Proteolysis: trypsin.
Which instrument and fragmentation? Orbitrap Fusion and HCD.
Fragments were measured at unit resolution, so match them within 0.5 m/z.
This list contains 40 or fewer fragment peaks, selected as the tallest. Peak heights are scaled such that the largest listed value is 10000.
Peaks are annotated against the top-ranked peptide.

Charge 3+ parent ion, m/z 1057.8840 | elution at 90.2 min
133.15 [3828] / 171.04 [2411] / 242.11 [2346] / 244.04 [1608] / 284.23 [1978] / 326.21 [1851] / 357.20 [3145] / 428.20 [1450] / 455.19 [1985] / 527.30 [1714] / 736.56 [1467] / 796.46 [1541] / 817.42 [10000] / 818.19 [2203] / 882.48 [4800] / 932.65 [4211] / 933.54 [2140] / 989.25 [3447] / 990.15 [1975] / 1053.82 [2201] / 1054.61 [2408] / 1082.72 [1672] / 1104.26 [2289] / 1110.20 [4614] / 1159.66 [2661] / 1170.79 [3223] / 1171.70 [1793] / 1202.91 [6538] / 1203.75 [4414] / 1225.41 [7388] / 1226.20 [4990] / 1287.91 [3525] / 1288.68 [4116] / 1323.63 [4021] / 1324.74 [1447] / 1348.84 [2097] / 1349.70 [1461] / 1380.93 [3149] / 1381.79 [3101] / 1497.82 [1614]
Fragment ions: 1348.84 y12 | 1202.91 y22++ | 1287.91 y24++ | 1323.63 y25++ | 882.48 y25+++ | 1380.93 y26++ | 171.04 b2 | 284.23 b3 | 527.30 b5 | 428.20 b9++ | 357.20 y3-H2O | 1349.70 y12 isotope
Candidates, best first:
#1 VALQDAGLSVSDINDVILVGGQTRM(+15.99)PMVQ(+0.98)K, 0.15
#2 VALQDAGLSVSDINDVILVGGQ(+0.98)TRM(+15.99)PMVQK, 0.10
#3 VALQDAGLSVSDIDDVILVGGQTRM(+15.99)PMVQK, 0.10